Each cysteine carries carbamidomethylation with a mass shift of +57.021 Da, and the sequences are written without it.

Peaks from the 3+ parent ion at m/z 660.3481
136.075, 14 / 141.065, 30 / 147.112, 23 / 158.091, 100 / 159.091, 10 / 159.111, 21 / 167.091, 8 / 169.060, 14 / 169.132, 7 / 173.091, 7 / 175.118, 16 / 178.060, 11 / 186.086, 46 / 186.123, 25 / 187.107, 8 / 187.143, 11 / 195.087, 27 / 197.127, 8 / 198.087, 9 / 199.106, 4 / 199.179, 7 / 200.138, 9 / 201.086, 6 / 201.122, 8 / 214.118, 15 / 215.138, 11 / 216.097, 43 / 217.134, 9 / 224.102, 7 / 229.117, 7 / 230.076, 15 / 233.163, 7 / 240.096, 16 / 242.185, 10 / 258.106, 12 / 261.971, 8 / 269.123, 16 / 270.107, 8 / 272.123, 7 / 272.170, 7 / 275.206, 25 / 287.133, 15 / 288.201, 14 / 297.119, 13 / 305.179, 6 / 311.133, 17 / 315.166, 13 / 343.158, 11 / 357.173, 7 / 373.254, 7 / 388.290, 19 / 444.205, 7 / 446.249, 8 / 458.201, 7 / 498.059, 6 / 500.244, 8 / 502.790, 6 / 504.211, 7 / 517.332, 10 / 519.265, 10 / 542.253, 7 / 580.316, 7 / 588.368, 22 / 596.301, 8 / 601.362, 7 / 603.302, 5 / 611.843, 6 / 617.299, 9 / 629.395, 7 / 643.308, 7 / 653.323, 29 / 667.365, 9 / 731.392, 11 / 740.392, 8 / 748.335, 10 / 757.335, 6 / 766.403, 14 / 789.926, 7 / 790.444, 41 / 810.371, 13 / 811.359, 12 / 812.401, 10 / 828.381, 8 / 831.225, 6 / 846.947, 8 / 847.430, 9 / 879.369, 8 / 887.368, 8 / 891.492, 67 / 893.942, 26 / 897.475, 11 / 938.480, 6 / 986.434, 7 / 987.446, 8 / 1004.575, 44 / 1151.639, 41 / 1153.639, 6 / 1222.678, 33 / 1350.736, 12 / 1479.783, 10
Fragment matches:
147.11	y1
158.09	a2
169.06	b2-NH3
173.09	internal AT
186.09	b2
186.12	internal NV-CO
187.14	internal LT-CO
197.13	internal LT-H2O
198.09	internal TN-H2O
201.09	internal AE
201.12	internal VE-CO
214.12	internal NV
215.14	internal LT
216.10	internal TN
229.12	internal VE
240.10	internal EQ-H2O
242.19	internal IK
258.11	internal EQ
269.12	b3-H2O
270.11	b3-NH3
272.12	internal AAE
275.21	y2
287.13	b3
315.17	internal TNV
343.16	internal NVE
357.17	internal VEQ
388.29	y3
444.21	internal TNVE
446.25	y8++
500.24	b5
502.79	y9++
517.33	y4
588.37	y5
611.84	y11++
667.37	y12-NH3++
731.39	y13-H2O++
740.39	y13++
757.34	b7
789.93	y14++
790.44	y7
810.37	b8-H2O
811.36	b8-NH3
828.38	b8
846.95	y15++
891.49	y8
897.48	y16++
1004.58	y9
1151.64	y10
1222.68	y11
1350.74	y12
1479.78	y13
Sequences that fit:
1. NATNVEQAFLTMAAEIKK, probability 99%
Modifications: none
Molecular formula: C86H143N23O28S
Calculated monoisotopic mass: 1978.0194 Da
Intensity explained: 64%
Measured neutral mass: 1978.022 Da
Order taken from the database: N1-A2, M12-A13

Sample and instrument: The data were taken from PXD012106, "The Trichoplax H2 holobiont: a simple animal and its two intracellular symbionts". The sample originates from Trichoplax sp. H2. The digestion used trypsin. Data were collected with HCD fragmentation on Q Exactive.